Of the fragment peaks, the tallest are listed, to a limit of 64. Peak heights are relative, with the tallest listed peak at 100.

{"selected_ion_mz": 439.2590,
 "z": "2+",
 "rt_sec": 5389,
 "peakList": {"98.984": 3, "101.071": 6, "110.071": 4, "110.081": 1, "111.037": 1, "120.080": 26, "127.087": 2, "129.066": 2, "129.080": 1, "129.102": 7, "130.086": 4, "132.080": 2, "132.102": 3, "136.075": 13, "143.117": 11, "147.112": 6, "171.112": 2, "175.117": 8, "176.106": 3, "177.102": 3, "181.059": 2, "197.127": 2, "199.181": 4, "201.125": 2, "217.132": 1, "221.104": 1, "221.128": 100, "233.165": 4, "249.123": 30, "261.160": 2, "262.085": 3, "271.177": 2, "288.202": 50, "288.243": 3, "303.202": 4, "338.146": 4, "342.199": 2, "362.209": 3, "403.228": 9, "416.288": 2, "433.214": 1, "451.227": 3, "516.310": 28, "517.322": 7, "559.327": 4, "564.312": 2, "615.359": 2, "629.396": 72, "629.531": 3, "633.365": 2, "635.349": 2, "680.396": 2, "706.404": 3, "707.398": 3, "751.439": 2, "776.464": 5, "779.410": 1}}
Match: TFLDILR
Est. probability: 80%
Alternative assignments: TFLIDLR (confidence 5%)
Measured neutral mass: 876.503 Da
Matched peaks for the leading candidate: immonium F at 120.080; y1 at 175.117; a2 at 221.128; internal FL-CO at 233.165; b2 at 249.123; internal FL at 261.160; y2-NH3 at 271.177; y2 at 288.202; internal LDI at 342.199; b3 at 362.209; y4 at 516.310; y5 at 629.396; y6 at 776.464

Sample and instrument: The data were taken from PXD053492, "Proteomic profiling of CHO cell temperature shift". The sample was prepared from Cricetulus griseus. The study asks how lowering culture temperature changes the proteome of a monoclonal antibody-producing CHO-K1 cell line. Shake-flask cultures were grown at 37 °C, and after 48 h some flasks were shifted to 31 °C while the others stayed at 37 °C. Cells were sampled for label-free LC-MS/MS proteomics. The enzyme used for digestion was trypsin. For these measurements the instrument was Orbitrap Eclipse and fragmentation was done by HCD.